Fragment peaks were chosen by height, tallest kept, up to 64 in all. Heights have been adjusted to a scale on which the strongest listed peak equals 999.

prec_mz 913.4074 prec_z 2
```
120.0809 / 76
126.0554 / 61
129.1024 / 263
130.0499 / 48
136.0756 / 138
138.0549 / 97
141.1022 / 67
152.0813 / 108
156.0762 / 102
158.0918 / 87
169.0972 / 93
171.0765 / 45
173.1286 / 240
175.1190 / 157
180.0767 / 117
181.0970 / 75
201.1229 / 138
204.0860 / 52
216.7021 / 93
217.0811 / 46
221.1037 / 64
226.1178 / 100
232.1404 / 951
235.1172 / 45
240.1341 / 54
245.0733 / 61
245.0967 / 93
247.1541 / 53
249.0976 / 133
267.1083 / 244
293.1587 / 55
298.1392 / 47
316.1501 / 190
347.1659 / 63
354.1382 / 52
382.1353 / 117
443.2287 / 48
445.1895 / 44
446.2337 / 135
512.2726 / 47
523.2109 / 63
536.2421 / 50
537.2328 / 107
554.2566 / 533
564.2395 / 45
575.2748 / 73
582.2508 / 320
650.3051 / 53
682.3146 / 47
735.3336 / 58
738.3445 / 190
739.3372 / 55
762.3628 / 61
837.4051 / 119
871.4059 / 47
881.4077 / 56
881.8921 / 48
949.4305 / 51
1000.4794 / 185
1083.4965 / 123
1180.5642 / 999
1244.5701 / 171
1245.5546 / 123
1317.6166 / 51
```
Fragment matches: 175.1190 -> y1 +R | 232.1404 -> y2 +G | 347.1659 -> y3 +D | 446.2337 -> y4 +V | 575.2748 -> y5 +E | 738.3445 -> y6 +Y | 837.4051 -> y7 +V | 1000.4794 -> y8 +Y | 1244.5701 -> y10 +PM[Oxidation] | 201.1229 -> b2 +SI | 316.1501 -> b3 +D | 445.1895 -> b4 +E | 582.2508 -> b5 +H | 158.0918 -> y1-NH3 | 1180.5642 -> y10-CH4SO | 1317.6166 -> y11-CH4SO | 682.3146 -> y11-H2O²⁺ | 298.1392 -> b3-H2O | 564.2395 -> b5-H2O | 173.1286 -> a2 | 554.2566 -> a5 | 881.4077 -> precursor-CH4SO²⁺ | 235.1172 -> internal-HP | 245.0967 -> internal-PM[Oxidation] | 249.0976 -> internal-EH-H2O | 267.1083 -> internal-EH | 382.1353 -> internal-DEH | 136.0756 -> imm. Y
First choice: SIDEHPM[Oxidation]YVYEVDGR (0.99)
Elemental formula: C79H116N20O28S | Monoisotopic mass: 1824.7989 Da | Precursor error: +0.8 ppm | Share of listed intensity explained: 67% | Precursor neutral mass: 1824.800 Da | Peptide ends: one end was not made by the enzyme | Order taken from the database: S1-I2, P6-M7

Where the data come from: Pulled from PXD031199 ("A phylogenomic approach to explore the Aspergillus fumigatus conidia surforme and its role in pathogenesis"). Sample details: material: conidial surface peptides (trypsin shaving); medium: potato dextrose agar. The sample was digested using trypsin. Mass spectrometer: Q Exactive HF.